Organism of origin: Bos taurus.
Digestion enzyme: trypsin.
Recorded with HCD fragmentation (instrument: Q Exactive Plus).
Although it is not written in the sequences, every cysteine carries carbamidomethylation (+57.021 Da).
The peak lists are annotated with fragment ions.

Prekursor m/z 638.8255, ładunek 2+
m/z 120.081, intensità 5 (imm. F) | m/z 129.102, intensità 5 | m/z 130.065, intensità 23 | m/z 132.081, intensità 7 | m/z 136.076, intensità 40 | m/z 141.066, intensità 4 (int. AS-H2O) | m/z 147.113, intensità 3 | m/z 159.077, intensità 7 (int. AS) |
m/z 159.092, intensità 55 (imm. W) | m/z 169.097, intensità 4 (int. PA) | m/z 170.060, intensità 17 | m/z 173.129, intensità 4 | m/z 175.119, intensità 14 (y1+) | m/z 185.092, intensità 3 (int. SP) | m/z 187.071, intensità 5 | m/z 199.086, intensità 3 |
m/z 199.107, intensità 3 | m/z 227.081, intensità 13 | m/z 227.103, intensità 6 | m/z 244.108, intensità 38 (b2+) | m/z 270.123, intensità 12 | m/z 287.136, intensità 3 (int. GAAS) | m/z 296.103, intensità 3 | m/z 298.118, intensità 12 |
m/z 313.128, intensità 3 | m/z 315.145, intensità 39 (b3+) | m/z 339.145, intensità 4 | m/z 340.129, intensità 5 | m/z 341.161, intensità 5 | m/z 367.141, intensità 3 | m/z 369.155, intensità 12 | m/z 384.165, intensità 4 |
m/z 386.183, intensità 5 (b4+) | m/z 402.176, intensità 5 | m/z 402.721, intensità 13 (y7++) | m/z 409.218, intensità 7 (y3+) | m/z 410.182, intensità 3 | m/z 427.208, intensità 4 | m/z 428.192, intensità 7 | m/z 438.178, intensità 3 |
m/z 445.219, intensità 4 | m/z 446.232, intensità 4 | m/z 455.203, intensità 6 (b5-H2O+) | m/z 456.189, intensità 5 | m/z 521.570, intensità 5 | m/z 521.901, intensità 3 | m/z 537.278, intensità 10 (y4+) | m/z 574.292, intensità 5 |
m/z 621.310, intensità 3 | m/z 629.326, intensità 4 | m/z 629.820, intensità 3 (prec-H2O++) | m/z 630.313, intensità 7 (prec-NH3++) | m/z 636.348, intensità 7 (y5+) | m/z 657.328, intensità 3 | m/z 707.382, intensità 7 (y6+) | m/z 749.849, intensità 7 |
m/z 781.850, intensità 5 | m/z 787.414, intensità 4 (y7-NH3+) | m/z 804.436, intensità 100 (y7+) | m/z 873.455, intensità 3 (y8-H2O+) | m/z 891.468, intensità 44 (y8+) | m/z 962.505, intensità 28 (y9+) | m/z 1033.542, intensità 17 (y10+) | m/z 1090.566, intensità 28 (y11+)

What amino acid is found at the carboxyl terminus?
R (arginine).

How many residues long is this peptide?
The peptide is 12 residues long.

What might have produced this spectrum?
WGAASPAVQSFR, probability 0.99

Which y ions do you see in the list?
y1, y3, y4, y5, y6, y7, y8, y9, y10 and y11.

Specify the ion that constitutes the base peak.
m/z 804.436 is y7+: the last 7 residues (PAVQSFR), charge 1+.

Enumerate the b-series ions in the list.
b2, b3 and b4.

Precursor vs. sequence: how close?
Expected m/z 638.8253; deviation +0.3 ppm.